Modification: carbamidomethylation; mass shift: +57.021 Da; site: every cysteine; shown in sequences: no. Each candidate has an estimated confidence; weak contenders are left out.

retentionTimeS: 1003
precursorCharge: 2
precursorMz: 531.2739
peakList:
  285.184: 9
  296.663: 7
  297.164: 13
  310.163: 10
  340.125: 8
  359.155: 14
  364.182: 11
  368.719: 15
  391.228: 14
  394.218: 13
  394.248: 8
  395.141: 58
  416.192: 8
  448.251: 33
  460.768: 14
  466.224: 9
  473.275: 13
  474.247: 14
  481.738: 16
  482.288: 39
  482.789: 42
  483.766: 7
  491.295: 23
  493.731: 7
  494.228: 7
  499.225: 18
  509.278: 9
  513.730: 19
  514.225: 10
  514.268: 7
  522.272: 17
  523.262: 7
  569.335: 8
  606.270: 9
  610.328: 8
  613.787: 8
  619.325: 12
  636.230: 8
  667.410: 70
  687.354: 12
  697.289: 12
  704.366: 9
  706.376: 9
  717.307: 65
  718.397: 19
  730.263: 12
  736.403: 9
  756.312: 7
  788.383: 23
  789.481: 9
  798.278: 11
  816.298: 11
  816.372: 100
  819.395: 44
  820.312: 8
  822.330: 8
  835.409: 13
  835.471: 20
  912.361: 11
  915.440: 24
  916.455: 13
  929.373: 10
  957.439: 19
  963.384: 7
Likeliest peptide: ARS[Phospho]PPQVVK, probability 0.99
Formula: C43H77N14O15P
Precursor error: -9.2 ppm
Share of listed intensity explained: 47%
Species: Homo sapiens
Precursor neutral mass: 1060.533 Da
Order not shown by the fragments: A1-S3, P4-Q6
Assigned peaks:
mz,ion
667.410,y6
395.141,b3
717.307,b6
359.155,b6²⁺
816.372,b7
915.440,b8
368.719,y7-H3PO4²⁺
297.164,b3-H3PO4
394.218,b4-H3PO4
619.325,b6-H3PO4
718.397,b7-H3PO4
788.383,a7
482.288,precursor-H3PO4²⁺
522.272,precursor-H2O²⁺
482.789,precursor-H3PO4²⁺ 13C

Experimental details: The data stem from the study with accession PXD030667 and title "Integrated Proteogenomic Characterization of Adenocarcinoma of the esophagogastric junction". Sample source (organism): Homo sapiens. The proteins were cleaved with trypsin. Spectra were acquired on autoflex.